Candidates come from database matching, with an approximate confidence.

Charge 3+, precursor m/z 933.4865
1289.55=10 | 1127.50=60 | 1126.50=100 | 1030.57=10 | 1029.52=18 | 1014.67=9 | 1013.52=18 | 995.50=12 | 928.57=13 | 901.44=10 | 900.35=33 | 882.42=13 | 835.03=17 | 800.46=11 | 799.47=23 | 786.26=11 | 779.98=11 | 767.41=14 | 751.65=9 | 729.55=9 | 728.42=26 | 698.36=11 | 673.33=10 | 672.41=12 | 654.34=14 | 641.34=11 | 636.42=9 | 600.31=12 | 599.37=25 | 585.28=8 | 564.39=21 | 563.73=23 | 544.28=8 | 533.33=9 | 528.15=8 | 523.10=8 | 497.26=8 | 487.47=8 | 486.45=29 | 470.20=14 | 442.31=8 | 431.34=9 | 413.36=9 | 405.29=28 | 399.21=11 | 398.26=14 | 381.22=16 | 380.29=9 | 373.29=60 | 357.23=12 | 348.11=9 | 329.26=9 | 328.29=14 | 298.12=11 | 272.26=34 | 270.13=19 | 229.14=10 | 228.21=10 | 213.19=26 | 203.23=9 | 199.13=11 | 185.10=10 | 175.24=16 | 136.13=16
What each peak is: 272.26: y2 +PR, 373.29: y3 +T, 486.45: y4 +I, 599.37: y5 +I, 728.42: y6 +E, 799.47: y7 +A, 928.57: y8 +E, 1029.52: y9 +T, 1126.50: y10 +P, 1289.55: y11 +Y, 751.65: y13^2 +PD, 779.98: y14^2 +G, 203.23: b2 +TT, 431.34: b4 +LD, 672.41: b6 +QL, 900.35: b8 +LD, 1013.52: b9 +I, 698.36: b13^2, 185.10: b2-H2O, 298.12: b3-H2O, 654.34: b6-H2O, 767.41: b7-H2O, 882.42: b8-H2O, 995.50: b9-H2O, 175.24: y1 or a2, 136.13: immonium Y, 487.47: y4 M+1, 600.31: y5 M+1, 729.55: y6 M+1, 800.46: y7 M+1, 901.44: b8 M+1, 1014.67: b9 M+1, 1030.57: y9 M+1, 1127.50: y10 M+1
Proposed peptides:
1. TTLDQLLDIVQGPDYPTEAEIITPR: 0.99
Modified residues: none; Elemental formula: C124H200N30O43; Calculated mass: 2797.4386 Da; Precursor error: -0.3 ppm; Cleavages seen: 18 of 24; Precursor neutral mass: 2797.438 Da; Residues whose order the peaks leave open: L3-D4, Q5-L6, L7-D8, V10-Q11, P24-R25

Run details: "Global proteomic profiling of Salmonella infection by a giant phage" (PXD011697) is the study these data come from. Sample details: organism: Salmonella enterica serovar Typhimurium; material: cells; medium: M9CA medium with glucose. Cleaved with trypsin. For these measurements the instrument was Orbitrap Fusion Lumos. Low-resolution MS/MS; allow 0.5 m/z on fragment masses.